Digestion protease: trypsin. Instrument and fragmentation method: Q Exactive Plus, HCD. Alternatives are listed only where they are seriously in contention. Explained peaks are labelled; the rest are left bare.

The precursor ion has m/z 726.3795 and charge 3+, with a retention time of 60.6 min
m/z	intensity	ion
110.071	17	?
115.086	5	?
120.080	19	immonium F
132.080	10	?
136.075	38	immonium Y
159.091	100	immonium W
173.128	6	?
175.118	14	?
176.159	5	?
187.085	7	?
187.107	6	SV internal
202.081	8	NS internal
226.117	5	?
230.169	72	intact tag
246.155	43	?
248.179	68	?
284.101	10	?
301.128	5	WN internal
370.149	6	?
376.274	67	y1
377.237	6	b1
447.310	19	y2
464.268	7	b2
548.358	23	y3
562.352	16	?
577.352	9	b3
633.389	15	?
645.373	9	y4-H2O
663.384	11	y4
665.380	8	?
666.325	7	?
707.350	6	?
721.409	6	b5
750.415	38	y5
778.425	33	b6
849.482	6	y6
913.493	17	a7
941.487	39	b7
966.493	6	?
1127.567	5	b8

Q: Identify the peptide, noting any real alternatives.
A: {"(+229.16)-FSLSGGYWNSVSDTAK(+229.16)": "99%"}

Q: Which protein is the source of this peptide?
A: Ribosomal protein S6 kinase alpha-3 (Rps6ka3, P18654), residues 638 to 653.

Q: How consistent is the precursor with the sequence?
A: The theoretical m/z is 726.3808, which gives an error of -1.8 ppm.